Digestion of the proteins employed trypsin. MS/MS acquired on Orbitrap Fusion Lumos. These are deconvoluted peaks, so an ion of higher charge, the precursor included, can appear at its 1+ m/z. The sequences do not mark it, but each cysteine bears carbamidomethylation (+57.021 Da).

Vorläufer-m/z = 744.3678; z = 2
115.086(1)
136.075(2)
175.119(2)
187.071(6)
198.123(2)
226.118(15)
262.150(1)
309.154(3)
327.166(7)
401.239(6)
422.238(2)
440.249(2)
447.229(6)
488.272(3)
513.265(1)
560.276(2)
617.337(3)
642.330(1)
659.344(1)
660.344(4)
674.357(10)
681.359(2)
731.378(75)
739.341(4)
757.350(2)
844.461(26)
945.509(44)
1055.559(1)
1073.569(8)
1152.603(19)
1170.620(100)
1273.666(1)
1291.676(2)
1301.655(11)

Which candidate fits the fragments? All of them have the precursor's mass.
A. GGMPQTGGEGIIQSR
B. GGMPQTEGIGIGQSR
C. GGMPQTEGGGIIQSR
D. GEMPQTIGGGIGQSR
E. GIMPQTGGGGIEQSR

Answer: D
Ion matches (b and y): 2 for A, 4 for B, 2 for C, 13 for D and 2 for E.

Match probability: 0.99
Ion assignments: y12 = 1170.620 | y8 = 731.378 | y10 = 945.509 | y9 = 844.461 | y12-H2O = 1152.603 | internal-PQ = 226.118 | y13 = 1301.655 | y7 = 674.357 | y11 = 1073.569 | internal-PQT = 327.166 | y4 = 447.229 | b2 = 187.071 | b7-H2O = 739.341 | internal-PQT-H2O = 309.154 | y6 = 617.337 | y1 = 175.119 | internal-PQTI = 440.249 | b7 = 757.350 | internal-PQ-CO = 198.123 | y2 = 262.150 | y11-H2O = 1055.559 | y13-H2O^2+ = 642.330